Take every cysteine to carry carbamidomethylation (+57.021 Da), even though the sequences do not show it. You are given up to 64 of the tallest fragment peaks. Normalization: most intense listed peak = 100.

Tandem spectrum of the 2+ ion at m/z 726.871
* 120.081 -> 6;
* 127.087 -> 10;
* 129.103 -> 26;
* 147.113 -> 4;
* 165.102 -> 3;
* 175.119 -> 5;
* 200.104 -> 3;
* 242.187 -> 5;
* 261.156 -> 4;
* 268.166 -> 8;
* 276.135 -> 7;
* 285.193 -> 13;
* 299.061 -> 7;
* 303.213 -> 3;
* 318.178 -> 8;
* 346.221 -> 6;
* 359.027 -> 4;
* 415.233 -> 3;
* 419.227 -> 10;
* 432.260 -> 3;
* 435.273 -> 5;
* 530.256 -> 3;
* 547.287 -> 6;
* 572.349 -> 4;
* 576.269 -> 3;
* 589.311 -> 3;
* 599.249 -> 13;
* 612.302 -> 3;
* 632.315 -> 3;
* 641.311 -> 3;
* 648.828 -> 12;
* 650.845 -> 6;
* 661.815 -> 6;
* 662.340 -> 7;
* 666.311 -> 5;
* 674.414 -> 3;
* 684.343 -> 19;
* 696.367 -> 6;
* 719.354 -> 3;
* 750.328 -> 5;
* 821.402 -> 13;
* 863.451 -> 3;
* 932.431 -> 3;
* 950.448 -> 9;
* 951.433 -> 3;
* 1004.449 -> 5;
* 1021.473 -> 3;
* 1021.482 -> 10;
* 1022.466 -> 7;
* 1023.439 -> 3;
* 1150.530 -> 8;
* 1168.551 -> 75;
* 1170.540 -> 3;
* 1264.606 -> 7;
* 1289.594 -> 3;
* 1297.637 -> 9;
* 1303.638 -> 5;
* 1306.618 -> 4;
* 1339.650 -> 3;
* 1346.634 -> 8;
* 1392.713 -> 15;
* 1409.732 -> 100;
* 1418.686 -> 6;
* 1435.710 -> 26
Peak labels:
120.08 immonium F
129.10 y1-H2O
147.11 y1
261.16 y2
268.17 b2-NH3
285.19 b2
318.18 y3
415.23 b3-NH3
419.23 y4
432.26 b3
530.26 y5-NH3
547.29 y5
576.27 y10-NH3²⁺
661.82 y11-NH3²⁺
684.34 y6
821.40 y7
932.43 y8-H2O
950.45 y8
1004.45 y9-NH3
1021.48 y9
1150.53 y10-H2O
1168.55 y10
1289.59 b11-NH3
1339.65 y11
Rank 1: IK(carb)FAEHHQTGNK (prob. 0.50); else (carb)-IKFAEHHQTGNK (prob. 0.35)

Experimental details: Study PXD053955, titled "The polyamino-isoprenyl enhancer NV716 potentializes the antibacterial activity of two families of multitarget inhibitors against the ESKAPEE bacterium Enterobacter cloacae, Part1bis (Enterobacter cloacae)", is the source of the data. The sample originates from Enterobacter cloacae. Sample conditions: strain: ATCC 23355; material: cell lysate; extract: streptavidin enrichment of click-labelled proteins. Protein cleavage by trypsin. For these measurements the instrument was Q Exactive Plus. Multiply charged fragments may be listed at their singly charged m/z, since the data were charge-deconvoluted.